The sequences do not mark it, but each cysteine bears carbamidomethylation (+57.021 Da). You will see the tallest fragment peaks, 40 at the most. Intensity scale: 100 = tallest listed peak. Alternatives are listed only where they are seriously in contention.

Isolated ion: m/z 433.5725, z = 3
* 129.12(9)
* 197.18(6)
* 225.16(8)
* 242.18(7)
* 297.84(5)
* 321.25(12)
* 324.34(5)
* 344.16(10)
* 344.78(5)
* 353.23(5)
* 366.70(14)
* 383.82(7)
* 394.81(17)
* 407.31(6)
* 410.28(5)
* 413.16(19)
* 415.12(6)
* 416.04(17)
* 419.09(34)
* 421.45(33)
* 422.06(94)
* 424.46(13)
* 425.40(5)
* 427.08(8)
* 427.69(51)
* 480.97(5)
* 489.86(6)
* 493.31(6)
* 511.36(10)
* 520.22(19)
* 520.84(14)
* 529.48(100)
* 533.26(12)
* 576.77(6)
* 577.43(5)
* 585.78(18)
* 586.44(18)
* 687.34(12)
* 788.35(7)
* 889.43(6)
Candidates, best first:
1. KLPATT[-18.0106]ATPDSSK (tentative)
2. KLPATTAT[-18.0106]PDSSK (tentative)
Identified fragments for the first candidate:
m/z 529.48: y11^2
m/z 427.69: p-H2O^3
m/z 520.22: y11-H2O^2
m/z 585.78: y12^2
m/z 394.81: y8^2
m/z 687.34: y7-H2O
m/z 321.25: y3 or b3-H2O
m/z 533.26: y5
m/z 344.16: y7-H2O^2
m/z 511.36: b5
m/z 129.12: y1-H2O
m/z 225.16: b2-NH3
m/z 383.82: b8^2
m/z 242.18: b2
m/z 788.35: y8
m/z 489.86: b10^2
m/z 493.31: b5-H2O
m/z 889.43: y9
m/z 410.28: b4
m/z 353.23: y7^2
m/z 324.34: b7-H2O^2
m/z 297.84: b6^2

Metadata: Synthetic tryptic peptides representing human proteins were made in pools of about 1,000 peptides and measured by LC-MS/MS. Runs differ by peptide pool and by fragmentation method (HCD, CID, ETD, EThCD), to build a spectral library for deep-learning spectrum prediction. Recorded for this sample: run type: standard; material: synthetic tryptic peptide pool. Data were collected with CID fragmentation on Orbitrap Fusion ETD. MS2 resolution: low (0.5 m/z tolerance). Sample: chemically synthesised peptides.